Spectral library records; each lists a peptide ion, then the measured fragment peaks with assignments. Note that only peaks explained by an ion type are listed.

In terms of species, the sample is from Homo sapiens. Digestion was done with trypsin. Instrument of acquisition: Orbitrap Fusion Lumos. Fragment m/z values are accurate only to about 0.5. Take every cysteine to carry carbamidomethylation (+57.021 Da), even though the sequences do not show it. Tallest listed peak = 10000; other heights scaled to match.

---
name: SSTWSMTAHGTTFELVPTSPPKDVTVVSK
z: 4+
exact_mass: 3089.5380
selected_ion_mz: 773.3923
msms:
  - productMz: 120.12
    I: 2274
    assignment: "F immonium"
  - productMz: 129.07
    I: 5000
    assignment: "y_1-H2O"
  - productMz: 147.09
    I: 3416
    assignment: "y_1"
  - productMz: 159.11
    I: 5332
    assignment: "W immonium"
  - productMz: 175.12
    I: 2278
    assignment: "b_2"
  - productMz: 258.10
    I: 2341
    assignment: "b_3-H2O"
  - productMz: 535.46
    I: 3623
    assignment: "y_10++"
  - productMz: 677.79
    I: 10000
    assignment: "y_13++"
  - productMz: 727.49
    I: 3354
    assignment: "y_14++"
  - productMz: 747.55
    I: 3796
    assignment: "y_7"
  - productMz: 762.99
    I: 2258
    assignment: "b_14++"
  - productMz: 804.73
    I: 2094
    assignment: "y_23+++"
  - productMz: 860.17
    I: 1853
    assignment: "b_16-H2O++"
  - productMz: 877.42
    I: 5186
    assignment: "y_25+++"
  - productMz: 939.37
    I: 4492
    assignment: "y_26+++"
  - productMz: 972.60
    I: 1958
    assignment: "y_9 or y_18++"
  - productMz: 1069.59
    I: 2625
    assignment: "y_10"
  - productMz: 1354.74
    I: 4385
    assignment: "y_13"
  - productMz: 1355.76
    I: 2443
    assignment: "y_13 M+1"
Probability correct: 99%

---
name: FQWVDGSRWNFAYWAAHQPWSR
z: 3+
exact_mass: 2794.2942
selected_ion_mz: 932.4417
msms:
  - productMz: 120.04
    I: 7671
    assignment: "F immonium"
  - productMz: 136.13
    I: 2715
    assignment: "Y immonium"
  - productMz: 159.00
    I: 7080
    assignment: "W immonium"
  - productMz: 259.16
    I: 2163
    assignment: "b_2-NH3"
  - productMz: 276.15
    I: 6265
    assignment: "b_2"
  - productMz: 462.18
    I: 2534
    assignment: "b_3"
  - productMz: 476.77
    I: 1909
    assignment: "y_8++"
  - productMz: 545.31
    I: 6562
    assignment: "y_4"
  - productMz: 546.38
    I: 2123
    assignment: "y_4 M+1"
  - productMz: 673.28
    I: 3667
    assignment: "y_5"
  - productMz: 674.31
    I: 2114
    assignment: "y_5 M+1"
  - productMz: 748.25
    I: 1783
    assignment: "b_12++"
  - productMz: 810.36
    I: 4270
    assignment: "y_6"
  - productMz: 811.38
    I: 2338
    assignment: "y_6 M+1"
  - productMz: 881.44
    I: 4363
    assignment: "y_7"
  - productMz: 882.55
    I: 2260
    assignment: "y_7 M+1"
  - productMz: 926.71
    I: 2117
    assignment: "precursor-H2O+++"
  - productMz: 952.45
    I: 5356
    assignment: "y_8"
  - productMz: 953.56
    I: 3223
    assignment: "y_8 M+1"
  - productMz: 1060.71
    I: 10000
    assignment: "y_17++"
  - productMz: 1118.15
    I: 9307
    assignment: "y_18++"
  - productMz: 1138.56
    I: 3806
    assignment: "y_9"
  - productMz: 1139.55
    I: 2264
    assignment: "y_9 M+1"
  - productMz: 1167.80
    I: 7393
    assignment: "y_19++"
  - productMz: 1260.79
    I: 9541
    assignment: "y_20++"
Probability correct: 99%

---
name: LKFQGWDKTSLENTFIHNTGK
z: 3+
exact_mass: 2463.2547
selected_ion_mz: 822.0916
msms:
  - productMz: 120.12
    I: 2010
    assignment: "F immonium"
  - productMz: 129.13
    I: 10000
    assignment: "y_1-H2O"
  - productMz: 204.16
    I: 1982
    assignment: "y_2"
  - productMz: 210.09
    I: 1290
    assignment: "y_4++"
  - productMz: 242.20
    I: 2778
    assignment: "b_2"
  - productMz: 389.25
    I: 1787
    assignment: "b_3"
  - productMz: 419.23
    I: 2598
    assignment: "y_4"
  - productMz: 556.32
    I: 2920
    assignment: "y_5"
  - productMz: 669.31
    I: 1355
    assignment: "y_6"
  - productMz: 741.96
    I: 1573
    assignment: "y_19+++"
  - productMz: 795.44
    I: 1616
    assignment: "y_14++"
  - productMz: 816.45
    I: 4712
    assignment: "y_7"
  - productMz: 853.32
    I: 1498
    assignment: "y_15++"
  - productMz: 974.72
    I: 2583
    assignment: "y_17++"
  - productMz: 1031.55
    I: 1908
    assignment: "y_9"
  - productMz: 1038.75
    I: 1375
    assignment: "y_18++"
  - productMz: 1112.29
    I: 6626
    assignment: "y_19++"
  - productMz: 1160.63
    I: 2429
    assignment: "y_10"
  - productMz: 1161.64
    I: 1523
    assignment: "y_10 M+1"
  - productMz: 1173.61
    I: 1313
    assignment: "b_10-H2O"
Probability correct: 99%

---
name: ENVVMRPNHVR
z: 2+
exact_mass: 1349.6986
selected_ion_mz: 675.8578
msms:
  - productMz: 175.12
    I: 3948
    assignment: "y_1"
  - productMz: 244.12
    I: 2384
    assignment: "b_2"
  - productMz: 325.23
    I: 964
    assignment: "b_3-H2O"
  - productMz: 343.19
    I: 1667
    assignment: "b_3"
  - productMz: 411.30
    I: 691
    assignment: "y_3"
  - productMz: 525.18
    I: 894
    assignment: "y_4"
  - productMz: 539.40
    I: 1053
    assignment: "b_9++"
  - productMz: 589.04
    I: 961
    assignment: "b_10++"
  - productMz: 611.42
    I: 3740
    assignment: "y_10++"
  - productMz: 622.39
    I: 2004
    assignment: "y_5"
  - productMz: 623.37
    I: 790
    assignment: "y_5 M+1"
  - productMz: 667.11
    I: 10000
    assignment: "precursor-H2O++"
  - productMz: 667.81
    I: 4768
    assignment: "precursor-NH3++"
  - productMz: 701.38
    I: 2113
    assignment: "a_6"
  - productMz: 729.43
    I: 757
    assignment: "b_6"
  - productMz: 892.50
    I: 1298
    assignment: "y_7-NH3"
  - productMz: 893.54
    I: 839
    assignment: "y_7-NH3 M+1"
  - productMz: 991.56
    I: 1543
    assignment: "y_8-NH3"
  - productMz: 1148.59
    I: 933
    assignment: "a_10"
  - productMz: 1176.57
    I: 1771
    assignment: "b_10"
  - productMz: 1177.63
    I: 1066
    assignment: "b_10 M+1"
Probability correct: 99%